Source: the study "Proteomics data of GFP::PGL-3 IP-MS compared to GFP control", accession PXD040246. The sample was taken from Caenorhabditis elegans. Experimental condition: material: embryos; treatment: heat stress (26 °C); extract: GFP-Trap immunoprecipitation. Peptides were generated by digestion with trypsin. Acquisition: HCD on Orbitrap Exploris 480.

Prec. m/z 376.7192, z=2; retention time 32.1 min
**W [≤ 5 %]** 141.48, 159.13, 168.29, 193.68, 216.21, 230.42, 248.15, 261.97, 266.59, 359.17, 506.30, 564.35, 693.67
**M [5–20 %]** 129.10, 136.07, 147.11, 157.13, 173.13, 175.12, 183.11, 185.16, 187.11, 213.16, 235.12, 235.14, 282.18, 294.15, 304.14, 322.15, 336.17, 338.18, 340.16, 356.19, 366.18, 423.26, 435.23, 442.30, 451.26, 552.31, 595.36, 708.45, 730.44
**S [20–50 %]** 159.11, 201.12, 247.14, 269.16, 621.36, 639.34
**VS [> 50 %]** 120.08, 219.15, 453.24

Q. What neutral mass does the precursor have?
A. 751.424 Da [(m/z − 1.00728) × 2].

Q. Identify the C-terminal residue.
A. Leucine or isoleucine [L/I].

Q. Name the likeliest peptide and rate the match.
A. ISVPSHI
Confidence: confident
Competing matches: none

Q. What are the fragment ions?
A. 269.16 [y2], 356.19 [y3], 453.24 [y4], 552.31 [y5], 639.34 [y6], 201.12 [b2], 338.18 [y3-H2O], 435.23 [y4-H2O], 183.11 [b2-H2O], 282.18 [b3-H2O], 173.13 [a2], 304.14 [int(PSH-H2O)], 322.15 [int(PSH)]

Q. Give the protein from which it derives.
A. Probable selenide, water dikinase (seld-1, O62461), residues 372 to 378.